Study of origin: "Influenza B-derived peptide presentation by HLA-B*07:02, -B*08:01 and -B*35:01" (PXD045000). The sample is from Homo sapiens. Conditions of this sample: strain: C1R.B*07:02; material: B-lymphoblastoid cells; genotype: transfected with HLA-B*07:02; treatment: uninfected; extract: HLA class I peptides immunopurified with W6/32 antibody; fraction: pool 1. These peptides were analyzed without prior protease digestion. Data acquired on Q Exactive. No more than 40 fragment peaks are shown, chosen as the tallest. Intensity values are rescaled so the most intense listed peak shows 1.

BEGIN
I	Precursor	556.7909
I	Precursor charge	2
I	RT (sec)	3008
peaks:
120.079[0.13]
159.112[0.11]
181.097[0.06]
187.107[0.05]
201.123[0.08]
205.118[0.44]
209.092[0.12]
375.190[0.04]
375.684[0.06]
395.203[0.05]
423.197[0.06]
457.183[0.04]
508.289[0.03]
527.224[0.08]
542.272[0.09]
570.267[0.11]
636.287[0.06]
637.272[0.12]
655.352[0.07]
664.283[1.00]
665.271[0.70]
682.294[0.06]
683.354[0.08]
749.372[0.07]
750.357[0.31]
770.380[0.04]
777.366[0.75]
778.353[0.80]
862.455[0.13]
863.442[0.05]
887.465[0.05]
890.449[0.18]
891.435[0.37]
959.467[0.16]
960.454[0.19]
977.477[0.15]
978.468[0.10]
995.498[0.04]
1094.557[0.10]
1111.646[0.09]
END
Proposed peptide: QPFGDHIISV
Confidence: good, 90%
Chemical formula: C51H77N13O15; Calculated mass: 1111.5662 Da; Intensity explained: 72%; Backbone bonds with an ion: 4 of 9; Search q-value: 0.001; Protein: WD repeat-containing protein 36 (WDR36, Q8NI36); Location: 113-122
Annotated peaks:
imm(F): 120.079
y2-H2O: 187.107
int IS: 201.123
y2: 205.118
b2-NH3: 209.092
int GDHI: 423.197
int FGDH: 457.183
b5-H2O: 527.224
b6-H2O: 664.283
b6-NH3: 665.271
b6: 682.294
b7-H2O: 777.366
b7-NH3: 778.353
y8: 887.465
b8-H2O: 890.449
b8-NH3: 891.435
b9-H2O: 977.477
b9-NH3: 978.468
b9: 995.498